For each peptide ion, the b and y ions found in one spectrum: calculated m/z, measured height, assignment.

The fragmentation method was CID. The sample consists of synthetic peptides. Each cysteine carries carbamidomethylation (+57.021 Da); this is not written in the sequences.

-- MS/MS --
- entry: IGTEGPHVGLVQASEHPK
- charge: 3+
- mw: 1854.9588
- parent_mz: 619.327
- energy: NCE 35
Product m/z	int	Ion
244.1656	106	y2
272.1605	21	b3
381.2245	85	y3
398.7010	85	y7^2
401.2031	42	b4
448.2352	64	y8^2
458.2245	64	b5
510.2671	85	y4
530.7929	85	b11^2
533.2880	42	y10^2
582.8222	106	y11^2
594.8222	85	b12^2
597.2991	319	y5
630.3408	42	b13^2
651.3517	64	y12^2
668.3362	531	y6
673.8568	64	b14^2
692.3362	21	b7
699.8781	234	y13^2
728.3888	999	y14^2
791.4046	42	b8
792.9101	638	y15^2
796.3948	361	y7
806.9075	319	b16^2
843.4339	361	y16^2
848.4261	21	b9
855.4339	42	b17^2
871.9446	617	y17^2
895.4632	64	y8
961.5101	85	b10
1060.5786	85	b11
1065.5687	42	y10

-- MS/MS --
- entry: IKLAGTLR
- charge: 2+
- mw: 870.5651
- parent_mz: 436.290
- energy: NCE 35
Product m/z	int	Ion
175.1190	30	y1
242.1863	280	b2
288.2030	20	y2
292.6920	20	b6^2
355.2704	100	b3
379.7478	230	y7^2
389.2507	10	y3
426.3075	120	b4
446.2722	140	y4
483.3289	10	b5
517.3093	300	y5
584.3766	20	b6
630.3933	999	y6
697.4607	10	b7
758.4883	10	y7

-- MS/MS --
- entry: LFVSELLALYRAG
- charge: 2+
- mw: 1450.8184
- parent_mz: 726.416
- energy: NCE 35
Product m/z	int	Ion
261.1598	10	b2
303.1775	70	y3
360.2282	10	b3
466.2408	160	y4
576.3028	20	b5
579.3250	120	y5
650.3621	110	y6
653.3819	999	b11^2
689.3868	180	b6
763.4461	60	y7
802.4709	100	b7
873.5081	140	b8
876.5302	30	y8
986.5921	160	b9
1092.6047	30	y10
1149.6554	100	b10
1191.6732	20	y11
1305.7566	40	b11

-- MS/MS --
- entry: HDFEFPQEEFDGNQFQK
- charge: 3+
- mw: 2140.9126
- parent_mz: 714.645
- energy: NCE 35
Product m/z	int	Ion
253.0931	50	b2
275.1714	70	y2
332.6743	10	y5^2
361.1850	40	y6^2
387.1663	40	b6^2
400.1616	10	b3
418.6985	10	y7^2
422.2398	270	y3
451.1956	70	b7^2
492.2327	150	y8^2
515.7169	190	b8^2
529.2042	190	b4
550.2984	170	y4
556.7540	70	y9^2
580.2382	430	b9^2
621.2753	150	y10^2
653.7724	599	b10^2
664.3413	100	y5
676.2725	809	b5
685.3046	70	y11^2
721.3628	190	y6
733.8309	290	y12^2
739.7966	60	b12^2
773.3253	40	b6
796.8181	70	b13^2
807.3652	80	y13^2
836.3897	480	y7
860.8474	519	b14^2
901.3839	220	b7
934.3815	310	b15^2
945.4207	10	y15^2
983.4581	280	y8
998.4108	999	b16^2
1030.4265	140	b8
1112.5007	120	y9
1159.4691	170	b9
1241.5433	50	y10
1306.5375	20	b10

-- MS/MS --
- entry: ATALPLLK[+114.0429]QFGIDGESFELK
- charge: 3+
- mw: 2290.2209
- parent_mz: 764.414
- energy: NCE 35
Product m/z	int	Ion
244.1292	30	b3
260.1969	10	y2
312.1736	30	y5^2
357.2133	170	b4
389.2395	10	y3
454.2660	10	b5
462.7191	10	y8^2
519.2611	30	y9^2
536.3079	30	y4
547.7719	20	y10^2
567.3501	40	b6
599.3531	20	b10^2
621.3060	60	y11^2
623.3399	50	y5
627.8639	20	b11^2
680.4341	80	b7
684.4059	30	b12^2
685.3353	120	y12^2
741.9194	70	b13^2
752.3825	50	y6
806.4043	190	y13^2
809.4039	90	y7
834.9514	10	b15^2
862.9464	190	y14^2
878.4674	10	b16^2
919.4883	40	y15^2
922.5720	50	b8
924.4309	210	y8
952.0016	10	b17^2
968.0148	999	y16^2
1016.5229	50	b18^2
1024.5568	190	y17^2
1037.5150	40	y9
1050.6306	30	b9
1060.0753	240	y18^2
1073.0649	110	b19^2
1094.5364	60	y10
1110.5991	10	y19^2
1241.6049	20	y11

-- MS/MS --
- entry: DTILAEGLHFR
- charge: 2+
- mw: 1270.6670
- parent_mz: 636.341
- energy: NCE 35
Product m/z	int	Ion
217.0819	40	b2
322.1874	230	y2
330.1660	230	b3
379.7008	30	y6^2
415.2194	90	y7^2
443.2500	140	b4
459.2463	400	y3
471.7614	400	y8^2
514.2871	100	b5
528.3035	380	y9^2
572.3303	130	y4
578.8273	190	y10^2
629.3518	529	y5
700.3512	70	b7
758.3944	639	y6
813.4352	70	b8
829.4315	999	y7
942.5156	430	y8
950.4942	170	b9
1055.5996	40	y9
1097.5626	70	b10

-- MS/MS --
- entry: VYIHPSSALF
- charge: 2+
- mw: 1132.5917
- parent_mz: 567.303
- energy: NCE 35
Product m/z	int	Ion
166.0863	180	y1
263.1390	90	b2
279.1703	120	y2
376.2231	40	b3
428.2216	90	b8^2
436.2372	40	y8^2
437.2395	10	y4
484.7636	819	b9^2
513.2820	150	b4
517.7689	10	y9^2
524.2715	40	y5
610.3348	60	b5
621.3243	150	y6
697.3668	20	b6
758.3832	80	y7
784.3988	40	b7
855.4359	290	b8
871.4672	240	y8
968.5200	999	b9
1034.5305	10	y9

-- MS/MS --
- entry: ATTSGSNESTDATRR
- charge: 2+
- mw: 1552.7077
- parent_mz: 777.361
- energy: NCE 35
Product m/z	int	Ion
331.2201	30	y2
403.7094	50	y7^2
432.2677	10	y3
503.3049	999	y4
505.2253	30	b6
525.2521	70	y9^2
568.7682	80	y10^2
597.2789	110	y11^2
618.3318	50	y5
619.2682	50	b7
640.7949	200	y12^2
691.3187	230	y13^2
719.3795	50	y6
741.8426	130	y14^2
748.3108	150	b8
806.4115	200	y7
835.3428	30	b9
935.4541	30	y8
936.3905	20	b10
1049.4971	10	y9
1051.4175	390	b11
1193.5505	20	y11
1379.6034	250	b14
1381.6302	10	y13

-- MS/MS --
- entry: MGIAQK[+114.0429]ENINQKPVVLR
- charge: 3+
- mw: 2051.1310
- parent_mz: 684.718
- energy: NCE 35
Product m/z	int	Ion
243.6736	10	y4^2
288.2030	10	y2
292.2000	10	y5^2
302.1533	110	b3
356.2474	20	y6^2
372.1971	10	b6^2
373.1904	50	b4
387.2714	10	y3
420.2767	10	y7^2
477.2982	80	y8^2
486.3398	20	y4
501.2490	40	b5
533.8402	40	y9^2
550.2819	10	b9^2
583.3926	619	y5
590.8617	400	y10^2
607.3033	10	b10^2
655.3830	200	y11^2
671.3326	20	b11^2
711.4875	90	y6
735.3801	30	b12^2
743.3868	70	b6
776.4519	300	y12^2
783.9065	10	b13^2
833.4407	40	b14^2
839.5461	50	y7
840.4812	230	y13^2
872.4294	50	b7
875.9998	999	y14^2
932.5418	40	y15^2
939.5169	20	b16^2
953.5891	80	y8
961.0526	110	y16^2
986.4724	30	b8
1099.5564	40	b9
1180.7161	20	y10
1213.5994	20	b10
1341.6580	20	b11

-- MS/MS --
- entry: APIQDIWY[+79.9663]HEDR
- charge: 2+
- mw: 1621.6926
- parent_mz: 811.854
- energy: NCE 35
Product m/z	int	Ion
282.1812	30	b3
290.1459	120	y2
410.2398	120	b4
419.1885	80	y3
493.1818	40	y6^2
525.2667	300	b5
549.7239	40	y7^2
556.2474	420	y4
607.2373	80	y8^2
638.3508	160	b6
667.2843	30	b10^2
671.2666	110	y9^2
724.7977	50	b11^2
727.8087	959	y10^2
776.3350	420	y11^2
799.2770	500	y5
824.4301	60	b7
985.3564	999	y6
1067.4597	190	b8
1098.4404	609	y7
1204.5187	60	b9
1213.4674	490	y8
1333.5613	140	b10
1341.5260	70	y9
1448.5883	160	b11
1454.6100	60	y10

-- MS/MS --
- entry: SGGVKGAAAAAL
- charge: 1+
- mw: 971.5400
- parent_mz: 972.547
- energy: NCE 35
Product m/z	int	Ion
301.1506	20	b4
429.2456	40	b5
486.2671	40	b6
544.3090	10	y7
557.3042	150	b7
628.3413	240	b8
672.4039	110	y8
699.3784	420	b9
770.4155	779	b10
771.4723	40	y9
828.4938	50	y10
841.4526	999	b11